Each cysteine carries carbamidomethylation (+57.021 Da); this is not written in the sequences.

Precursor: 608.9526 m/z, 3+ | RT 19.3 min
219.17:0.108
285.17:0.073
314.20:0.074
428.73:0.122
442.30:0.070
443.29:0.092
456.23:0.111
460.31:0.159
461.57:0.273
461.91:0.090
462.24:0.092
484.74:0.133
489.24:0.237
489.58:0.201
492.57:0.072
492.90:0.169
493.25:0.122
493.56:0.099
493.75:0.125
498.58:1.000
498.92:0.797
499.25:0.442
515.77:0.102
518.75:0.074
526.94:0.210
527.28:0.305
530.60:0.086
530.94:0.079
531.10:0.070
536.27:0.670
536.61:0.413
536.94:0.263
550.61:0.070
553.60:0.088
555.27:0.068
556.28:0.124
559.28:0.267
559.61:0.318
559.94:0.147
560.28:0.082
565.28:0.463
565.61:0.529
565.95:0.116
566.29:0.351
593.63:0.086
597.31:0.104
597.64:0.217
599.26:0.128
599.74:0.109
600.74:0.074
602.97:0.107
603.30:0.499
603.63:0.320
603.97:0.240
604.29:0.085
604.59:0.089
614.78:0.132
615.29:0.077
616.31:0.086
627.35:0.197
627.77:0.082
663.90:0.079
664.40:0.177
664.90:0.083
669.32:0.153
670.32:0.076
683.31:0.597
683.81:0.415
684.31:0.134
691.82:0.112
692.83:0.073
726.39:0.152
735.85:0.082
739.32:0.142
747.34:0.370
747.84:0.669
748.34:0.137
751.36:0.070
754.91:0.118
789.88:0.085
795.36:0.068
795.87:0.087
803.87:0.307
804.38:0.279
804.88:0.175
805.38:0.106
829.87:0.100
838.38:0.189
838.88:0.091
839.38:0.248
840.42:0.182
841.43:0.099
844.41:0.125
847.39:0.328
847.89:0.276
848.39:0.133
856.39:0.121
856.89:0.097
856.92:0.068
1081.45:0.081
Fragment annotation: y2 (219.17); y4 (460.31); y5 (597.31); y6 (726.39); y10++ (599.74); y14++ (844.41); b2 (285.17); b5 (627.35); b7 (856.39); b7++ (428.73); b8++ (493.25); b9++ (550.61); b10++ (614.78); b11++ (683.31); b12++ (747.34); b12+++ (498.58); b13++ (803.87); b13+++ (536.27); b14++ (847.39); b14+++ (565.61); y4-H2O (442.30); y4-NH3 (443.29); p-H2O+++ (603.30)
Matches:
1. HFKVDNDENEHQLSL [0.99]
PTMs: none; Chemical formula: C78H117N23O28; Monoisotopic mass: 1823.8438 Da; Precursor mass error: -4.3 ppm; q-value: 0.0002; Protein: Nucleophosmin (NPM1, P06748); Residues: 30-44; Species: Homo sapiens

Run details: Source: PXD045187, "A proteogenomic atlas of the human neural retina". The sample was prepared from Homo sapiens. The sample: material: neural retina; clinical group: healthy (no visual impairment). Proteolysis was carried out with chymotrypsin. Source instrument: timsTOF Pro 2. Fragment masses are of low resolution, good to about 0.5 m/z.